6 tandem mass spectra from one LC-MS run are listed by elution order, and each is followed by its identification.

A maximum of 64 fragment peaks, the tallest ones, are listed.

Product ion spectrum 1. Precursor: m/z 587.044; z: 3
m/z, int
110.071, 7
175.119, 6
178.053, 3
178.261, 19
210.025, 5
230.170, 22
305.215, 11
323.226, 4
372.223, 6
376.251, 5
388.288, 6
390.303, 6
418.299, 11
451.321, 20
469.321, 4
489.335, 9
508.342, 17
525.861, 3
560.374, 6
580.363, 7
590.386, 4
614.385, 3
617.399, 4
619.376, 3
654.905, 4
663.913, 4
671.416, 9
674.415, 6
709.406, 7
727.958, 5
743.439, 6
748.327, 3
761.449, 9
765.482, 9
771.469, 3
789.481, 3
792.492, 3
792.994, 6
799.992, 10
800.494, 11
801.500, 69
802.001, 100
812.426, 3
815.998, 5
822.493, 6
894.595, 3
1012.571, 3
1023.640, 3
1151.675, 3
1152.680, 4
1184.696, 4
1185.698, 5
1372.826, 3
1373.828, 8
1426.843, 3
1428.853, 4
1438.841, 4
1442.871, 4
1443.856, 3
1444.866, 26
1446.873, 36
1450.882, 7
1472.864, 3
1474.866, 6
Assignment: (+304.21)-ISK(+304.21)LEEK(+304.21) (probable)
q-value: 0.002
Interpreted peaks: cleaved tag 305.215, a1 390.303, b1 418.299, y1 451.321, b3++ 469.321, b4++ 525.861, y2 580.363, b5++ 590.386, b6++ 654.905, y6++ 671.416, y3 709.406, y4 822.493

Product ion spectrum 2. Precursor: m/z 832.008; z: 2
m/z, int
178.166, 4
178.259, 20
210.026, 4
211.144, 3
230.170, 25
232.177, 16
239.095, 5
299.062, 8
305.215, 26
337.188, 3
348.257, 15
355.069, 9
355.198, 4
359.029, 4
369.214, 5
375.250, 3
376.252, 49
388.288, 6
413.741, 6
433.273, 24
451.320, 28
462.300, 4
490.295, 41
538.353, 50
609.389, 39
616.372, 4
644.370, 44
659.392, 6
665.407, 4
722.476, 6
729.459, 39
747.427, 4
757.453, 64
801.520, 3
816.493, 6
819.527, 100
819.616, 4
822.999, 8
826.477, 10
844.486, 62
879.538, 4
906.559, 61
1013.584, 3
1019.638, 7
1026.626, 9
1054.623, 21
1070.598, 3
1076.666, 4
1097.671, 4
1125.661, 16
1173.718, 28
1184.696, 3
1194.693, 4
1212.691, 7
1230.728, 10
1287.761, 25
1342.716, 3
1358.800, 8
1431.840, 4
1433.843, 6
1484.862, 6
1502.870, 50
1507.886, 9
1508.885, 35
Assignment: (+304.21)-AGGPGISPLASK(+304.21) (confident)
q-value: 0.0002
Interpreted peaks: PL internal 211.144, cleaved tag 305.215, a1 348.257, PGIS internal 355.198, SPLA internal 369.214, b1 376.252, b2 433.273, y1 451.320, a3 462.300, b3 490.295, y2 538.353, y3 609.389, a5 616.372, b5 644.370, y4 722.476, a6 729.459, b6 757.453, y5-H2O 801.520, a7 816.493, y5 819.527, precursor-H2O++ 822.999, b7-H2O 826.477, b7 844.486, y6 906.559, y7 1019.638, a9 1026.626, b9 1054.623, y8 1076.666, a10 1097.671, b10 1125.661, y9 1173.718, a11 1184.696, b11 1212.691, y11 1287.761

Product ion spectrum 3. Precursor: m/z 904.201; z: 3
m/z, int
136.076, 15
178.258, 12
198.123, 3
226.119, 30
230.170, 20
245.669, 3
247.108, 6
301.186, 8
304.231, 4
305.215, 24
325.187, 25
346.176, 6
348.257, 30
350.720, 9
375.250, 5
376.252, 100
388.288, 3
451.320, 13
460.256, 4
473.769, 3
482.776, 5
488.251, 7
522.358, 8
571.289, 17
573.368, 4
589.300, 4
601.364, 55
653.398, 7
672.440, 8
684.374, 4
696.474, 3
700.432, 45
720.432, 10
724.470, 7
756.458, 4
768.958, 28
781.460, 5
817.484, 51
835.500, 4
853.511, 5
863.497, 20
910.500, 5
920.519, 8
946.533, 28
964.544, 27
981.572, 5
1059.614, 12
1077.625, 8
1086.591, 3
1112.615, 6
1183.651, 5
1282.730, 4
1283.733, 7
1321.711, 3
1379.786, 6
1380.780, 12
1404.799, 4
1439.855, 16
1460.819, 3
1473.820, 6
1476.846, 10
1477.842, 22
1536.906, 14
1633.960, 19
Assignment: (+304.21)-APQVYTIPPPK(+304.21)EQMAK(+304.21) (confident)
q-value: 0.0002
Interpreted peaks: immonium Y 136.076, PQ-CO internal 198.123, PQ internal 226.119, cleaved tag 305.215, PQV internal 325.187, a1 348.257, b1 376.252, y1 451.320, PQVY internal 488.251, y2 522.358, a3 573.368, PQVYT internal 589.300, b3 601.364, y3 653.398, a4 672.440, b4 700.432, y7++ 720.432, PPPK(+304.21) internal 724.470, PPK(+304.21)E internal 756.458, y8++ 768.958, y4 781.460, y9++ 817.484, a5 835.500, PPPK(+304.21)E internal 853.511, b5 863.497, y5 910.500, b6-H2O 946.533, b6 964.544, PPPK(+304.21)EQ internal 981.572, b7-H2O 1059.614, b7 1077.625, y7 1439.855, y8 1536.906, y9 1633.960

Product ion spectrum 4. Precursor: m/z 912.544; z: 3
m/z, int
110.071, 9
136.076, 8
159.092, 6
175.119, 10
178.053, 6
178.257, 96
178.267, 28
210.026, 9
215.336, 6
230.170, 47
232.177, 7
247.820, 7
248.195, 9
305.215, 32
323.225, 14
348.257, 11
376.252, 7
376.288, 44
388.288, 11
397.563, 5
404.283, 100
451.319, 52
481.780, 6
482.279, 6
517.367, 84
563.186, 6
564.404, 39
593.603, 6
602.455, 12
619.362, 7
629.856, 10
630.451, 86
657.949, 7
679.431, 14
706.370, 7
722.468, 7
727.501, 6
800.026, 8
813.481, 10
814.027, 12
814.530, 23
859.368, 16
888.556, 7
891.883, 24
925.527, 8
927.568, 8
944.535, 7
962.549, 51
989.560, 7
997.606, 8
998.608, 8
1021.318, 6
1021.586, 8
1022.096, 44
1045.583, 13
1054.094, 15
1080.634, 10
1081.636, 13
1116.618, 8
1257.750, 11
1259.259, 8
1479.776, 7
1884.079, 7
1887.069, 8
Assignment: (+304.21)-VILPPGK(+304.21)ELAM(+15.99)PGEDLK(+304.21) (confident)
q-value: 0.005
Interpreted peaks: cleaved tag 305.215, a1 376.288, b1 404.283, y1 451.319, y6++ 481.780, y6++ 13C 482.279, b2 517.367, y2 564.404, a3 602.455, b3 630.451, y3 679.431, b4 727.501, PPGK(+304.21)E internal 813.481, b10++ 814.027, b10++ 13C 814.530, y6-H2O 944.535, y6 962.549, y7-CH4SO 1045.583, y8-CH4SO 1116.618

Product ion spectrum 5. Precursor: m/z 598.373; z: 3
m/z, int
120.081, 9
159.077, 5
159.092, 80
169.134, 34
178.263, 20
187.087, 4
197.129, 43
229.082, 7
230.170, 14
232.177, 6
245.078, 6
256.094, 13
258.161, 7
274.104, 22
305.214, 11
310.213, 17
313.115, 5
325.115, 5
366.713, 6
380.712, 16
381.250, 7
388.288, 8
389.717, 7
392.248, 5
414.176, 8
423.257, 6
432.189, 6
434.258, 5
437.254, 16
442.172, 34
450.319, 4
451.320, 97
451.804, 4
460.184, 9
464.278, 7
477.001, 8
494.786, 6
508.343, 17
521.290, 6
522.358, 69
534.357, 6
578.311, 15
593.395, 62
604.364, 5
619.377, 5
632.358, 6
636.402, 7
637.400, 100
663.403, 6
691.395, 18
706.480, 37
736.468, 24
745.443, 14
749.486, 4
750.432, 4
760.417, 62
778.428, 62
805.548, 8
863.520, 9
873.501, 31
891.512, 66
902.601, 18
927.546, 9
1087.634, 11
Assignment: (+304.21)-SEGLSLPVLAAK(+304.21) (confident)
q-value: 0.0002
Interpreted peaks: PV-CO internal 169.134, PV internal 197.129, cleaved tag 305.214, LPV internal 310.213, PVLA internal 381.250, b1 392.248, y1 451.320, y6++ 451.804, y7++ 508.343, b2 521.290, y2 522.358, b3 578.311, y3 593.395, a4 663.403, b4 691.395, y4 706.480, a5 750.432, b5-H2O 760.417, b5 778.428, y5 805.548, a6 863.520, b6-H2O 873.501, b6 891.512, y6 902.601, b8 1087.634

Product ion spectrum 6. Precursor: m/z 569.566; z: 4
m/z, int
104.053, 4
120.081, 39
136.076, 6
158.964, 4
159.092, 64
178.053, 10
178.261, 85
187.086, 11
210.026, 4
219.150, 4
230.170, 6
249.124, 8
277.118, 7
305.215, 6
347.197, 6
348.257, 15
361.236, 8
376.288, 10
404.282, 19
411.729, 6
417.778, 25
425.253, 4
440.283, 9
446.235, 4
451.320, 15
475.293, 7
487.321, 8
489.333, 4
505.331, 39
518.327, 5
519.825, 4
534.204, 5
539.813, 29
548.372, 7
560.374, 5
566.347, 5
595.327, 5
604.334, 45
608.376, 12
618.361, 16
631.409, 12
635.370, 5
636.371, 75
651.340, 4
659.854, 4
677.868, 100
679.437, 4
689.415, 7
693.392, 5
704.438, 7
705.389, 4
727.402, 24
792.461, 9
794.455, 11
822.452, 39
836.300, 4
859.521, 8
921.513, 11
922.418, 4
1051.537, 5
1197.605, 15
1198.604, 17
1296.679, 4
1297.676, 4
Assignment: (+304.21)-VTMWVFEEDIGGRK(+304.21) (confident)
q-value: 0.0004
Interpreted peaks: immonium M 104.053, immonium F 120.081, immonium W 159.092, FE-CO internal 249.124, FE internal 277.118, cleaved tag 305.215, y4++ 361.236, a1 376.288, b1 404.282, y5++ 417.778, y1 451.320, y6++ 475.293, b2-H2O 487.321, b2 505.331, y7++ 539.813, y8-H2O++ 595.327, y8++ 604.334, a3 608.376, b3-H2O 618.361, b3 636.371, y9++ 677.868, y4-NH3 704.438, y10++ 727.402, a4 794.455, b4 822.452, b5 921.513

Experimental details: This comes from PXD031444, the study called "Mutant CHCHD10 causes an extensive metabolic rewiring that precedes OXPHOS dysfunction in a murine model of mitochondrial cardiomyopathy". Sample: Mus musculus. Conditions of this sample: material: heart. Proteolysis was carried out with trypsin. Fragment spectra were generated by HCD and measured on Orbitrap Fusion Lumos.